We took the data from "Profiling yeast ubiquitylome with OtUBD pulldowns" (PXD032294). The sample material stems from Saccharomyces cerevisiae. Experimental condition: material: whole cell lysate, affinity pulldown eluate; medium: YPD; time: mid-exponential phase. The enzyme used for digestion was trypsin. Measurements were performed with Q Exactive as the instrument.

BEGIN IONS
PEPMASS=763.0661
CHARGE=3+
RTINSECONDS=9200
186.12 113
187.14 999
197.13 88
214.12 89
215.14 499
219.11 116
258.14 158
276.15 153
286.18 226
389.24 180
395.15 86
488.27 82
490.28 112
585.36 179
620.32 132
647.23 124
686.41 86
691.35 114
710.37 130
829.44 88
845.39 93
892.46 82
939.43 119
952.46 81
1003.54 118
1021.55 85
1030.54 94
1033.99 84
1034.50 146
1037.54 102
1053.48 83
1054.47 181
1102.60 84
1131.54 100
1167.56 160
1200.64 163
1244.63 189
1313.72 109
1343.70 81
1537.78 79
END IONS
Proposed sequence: TLAFAFVGHVLNTDDTPVIEK 0.90
PTMs: none
Elemental formula: C105H163N25O32
Calculated monoisotopic mass: 2286.1896 Da
Mass error: -5.7 ppm
Protein match: Partitioning protein REP1 (REP1, P03871)
Residues: 48-68
Protein's organism: Saccharomyces cerevisiae
Neutral mass: 2286.176 Da
Matched peaks: y2 +EK = 276.15, y3 +I = 389.24, y5 +PV = 585.36, y6 +T = 686.41, y10 = 1131.54, y11 +L = 1244.63, y12 +V = 1343.70, y14 +GH = 1537.78, y16++ +FV = 892.46, b2 +TL = 215.14, b3 +A = 286.18, y2-H2O = 258.14, b2-H2O = 197.13, a2 = 187.14, int(AF) = 219.11